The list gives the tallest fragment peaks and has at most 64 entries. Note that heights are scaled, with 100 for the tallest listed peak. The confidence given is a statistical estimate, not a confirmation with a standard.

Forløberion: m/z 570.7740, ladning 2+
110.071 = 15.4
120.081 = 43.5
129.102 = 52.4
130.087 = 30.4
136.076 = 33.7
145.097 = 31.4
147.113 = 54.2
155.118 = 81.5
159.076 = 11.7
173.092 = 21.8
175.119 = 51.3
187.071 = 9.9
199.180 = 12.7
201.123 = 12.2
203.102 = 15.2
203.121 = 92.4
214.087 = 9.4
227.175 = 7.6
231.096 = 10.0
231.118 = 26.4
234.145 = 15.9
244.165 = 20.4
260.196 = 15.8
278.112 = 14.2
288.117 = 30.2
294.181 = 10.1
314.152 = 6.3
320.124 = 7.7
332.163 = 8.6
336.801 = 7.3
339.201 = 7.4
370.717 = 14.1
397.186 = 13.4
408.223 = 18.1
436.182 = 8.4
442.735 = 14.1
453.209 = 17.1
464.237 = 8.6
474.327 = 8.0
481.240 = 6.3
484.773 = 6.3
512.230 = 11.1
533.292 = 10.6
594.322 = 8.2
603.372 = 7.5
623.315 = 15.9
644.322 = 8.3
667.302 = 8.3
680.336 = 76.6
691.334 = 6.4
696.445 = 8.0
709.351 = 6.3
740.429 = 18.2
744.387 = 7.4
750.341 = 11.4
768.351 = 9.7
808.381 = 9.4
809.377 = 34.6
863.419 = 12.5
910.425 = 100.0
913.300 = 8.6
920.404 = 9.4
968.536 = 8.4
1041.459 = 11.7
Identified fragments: {"175.119": "y1", "453.209": "y3", "623.315": "y5", "680.336": "y6", "809.377": "y7", "910.425": "y8", "1041.459": "y9", "231.118": "b2", "332.163": "b3", "436.182": "y3-NH3", "512.230": "y9-H2O++", "314.152": "b3-H2O", "203.121": "a2", "288.117": "TEG internal", "136.076": "immonium Y"}
Interpretation: VMTEGGIYDR
Estimated probability: 0.99
Modified residues: none
Chemical formula: C48H77N13O17S
Explained intensity: 41%
Measured neutral mass: 1139.533 Da

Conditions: Proteins were proteolysed with trypsin. Acquisition details: instrument Q Exactive, fragmentation HCD.